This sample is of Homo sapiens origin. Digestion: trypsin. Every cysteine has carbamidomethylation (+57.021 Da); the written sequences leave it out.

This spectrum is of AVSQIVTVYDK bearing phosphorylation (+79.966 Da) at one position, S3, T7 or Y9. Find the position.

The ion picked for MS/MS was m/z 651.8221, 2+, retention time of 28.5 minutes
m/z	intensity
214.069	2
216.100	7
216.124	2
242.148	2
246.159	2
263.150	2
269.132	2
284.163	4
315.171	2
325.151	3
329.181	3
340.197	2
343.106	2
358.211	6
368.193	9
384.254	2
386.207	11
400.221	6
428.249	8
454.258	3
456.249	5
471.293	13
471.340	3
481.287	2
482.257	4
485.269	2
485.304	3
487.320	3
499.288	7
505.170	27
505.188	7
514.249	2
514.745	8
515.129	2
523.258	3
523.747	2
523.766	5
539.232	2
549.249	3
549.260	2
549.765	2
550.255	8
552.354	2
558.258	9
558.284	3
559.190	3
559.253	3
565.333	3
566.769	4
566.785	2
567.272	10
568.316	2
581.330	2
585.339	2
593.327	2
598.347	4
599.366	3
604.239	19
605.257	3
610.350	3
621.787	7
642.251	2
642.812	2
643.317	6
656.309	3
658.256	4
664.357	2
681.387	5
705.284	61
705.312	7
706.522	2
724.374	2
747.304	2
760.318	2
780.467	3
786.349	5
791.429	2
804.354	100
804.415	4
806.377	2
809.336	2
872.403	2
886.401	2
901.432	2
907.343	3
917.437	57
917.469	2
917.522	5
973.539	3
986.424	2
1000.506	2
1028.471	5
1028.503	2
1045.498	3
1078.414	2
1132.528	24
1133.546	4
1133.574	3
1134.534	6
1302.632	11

Y9 is the site: AVSQIVTVY(ph)DK. The evidence from y3 at 505.170 and y4 at 604.239 fits Y9 and not T7. It is Y9, and not S3, that fits y5 at 705.284, y6 at 804.354 and y7 at 917.437.

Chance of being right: 99%
Annotation:
804.354 y6
705.284 y5
917.437 y7
505.170 y3
1132.528 y9
604.239 y4
471.293 a5
1302.632 precursor
386.207 b4
368.193 b4-H2O
558.258 y9-NH3 2+
428.249 VSQI internal
514.745 y8-NH3 2+
216.100 SQ internal
499.288 b5
358.211 a4
1028.471 y8-NH3
681.387 b7-H2O
786.349 y6-H2O
566.769 y9 2+
482.257 b5-NH3
523.258 y8 2+
329.181 SQI internal
1045.498 y8
780.467 b8-H2O
514.249 y8-H2O 2+
343.106 VY(ph) internal
642.812 precursor-H2O 2+
581.330 b6-NH3